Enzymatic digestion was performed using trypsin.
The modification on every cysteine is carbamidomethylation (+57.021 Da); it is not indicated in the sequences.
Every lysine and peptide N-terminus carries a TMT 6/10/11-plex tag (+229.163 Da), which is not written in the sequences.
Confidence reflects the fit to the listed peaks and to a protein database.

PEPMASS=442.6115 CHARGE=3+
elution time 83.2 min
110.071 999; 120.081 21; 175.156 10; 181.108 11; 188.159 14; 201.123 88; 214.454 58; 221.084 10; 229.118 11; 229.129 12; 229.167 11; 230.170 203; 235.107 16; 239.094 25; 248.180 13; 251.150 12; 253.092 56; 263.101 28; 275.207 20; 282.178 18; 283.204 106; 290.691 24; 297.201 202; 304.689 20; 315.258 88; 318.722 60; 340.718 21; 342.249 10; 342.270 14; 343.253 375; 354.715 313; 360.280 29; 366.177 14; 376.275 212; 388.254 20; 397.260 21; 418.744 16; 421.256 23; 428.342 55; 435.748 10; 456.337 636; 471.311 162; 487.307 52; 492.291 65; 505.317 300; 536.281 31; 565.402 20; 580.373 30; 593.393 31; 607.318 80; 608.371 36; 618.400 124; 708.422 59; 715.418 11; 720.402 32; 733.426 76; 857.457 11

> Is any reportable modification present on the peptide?
Negative.

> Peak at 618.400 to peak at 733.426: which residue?
The gap is 115.026, which matches aspartate (D), residue mass 115.027.

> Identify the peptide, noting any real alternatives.
LLHDIEK - very high, 99%

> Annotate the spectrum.
imm. H 110.071
b2 456.337
b1 343.253
b4^2 354.715
y2 505.317
y1 376.275
tag ion 230.170
b3^2 297.201
y3 618.400
a1 315.258
int(DI-CO) 201.123
y4 733.426
y6^2 492.291
b4 708.422
int(HD) 253.092
a2 428.342
y2-H2O 487.307
b3 593.393
a3 565.402
int(LHD) 366.177
int(LH) 251.150
y4-H2O 715.418
int(DI) 229.118
y5^2 435.748
Likely co-fragmented peptide: LQHIDFVRA/3 at m/z 443.26, with b2 471.311, y5 607.318, b3 608.371, y6 720.402, y7 857.457